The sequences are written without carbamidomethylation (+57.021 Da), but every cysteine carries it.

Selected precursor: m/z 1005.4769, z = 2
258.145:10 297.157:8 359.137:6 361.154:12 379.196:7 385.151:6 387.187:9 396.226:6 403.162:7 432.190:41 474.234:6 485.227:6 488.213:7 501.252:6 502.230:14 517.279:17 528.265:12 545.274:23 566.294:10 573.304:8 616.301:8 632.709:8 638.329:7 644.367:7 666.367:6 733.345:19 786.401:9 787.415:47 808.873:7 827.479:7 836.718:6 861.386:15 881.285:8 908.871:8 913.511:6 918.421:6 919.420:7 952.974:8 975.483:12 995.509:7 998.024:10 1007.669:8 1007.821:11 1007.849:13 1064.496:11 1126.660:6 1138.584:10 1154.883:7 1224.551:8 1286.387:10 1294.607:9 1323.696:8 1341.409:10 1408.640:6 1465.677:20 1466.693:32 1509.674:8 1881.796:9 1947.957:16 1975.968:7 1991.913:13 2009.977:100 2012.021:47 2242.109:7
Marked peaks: 361.154 b3, 432.190 b4, 517.279 a5, 545.274 b5, 733.345 y13²⁺, 861.386 y7, 918.421 y8, 919.420 y8 iso1, 1465.677 y13, 1466.693 y13 iso1
Proposed sequence: TMQALPYSTVGNSNNYLH
Confidence: moderate
Precursor neutral mass: 2008.939 Da

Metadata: Material from Homo sapiens was analysed. Digestion enzyme: trypsin. Tandem mass spectra were obtained on timsTOF Pro. Charge deconvolution was applied to those fragments whose charge was readable.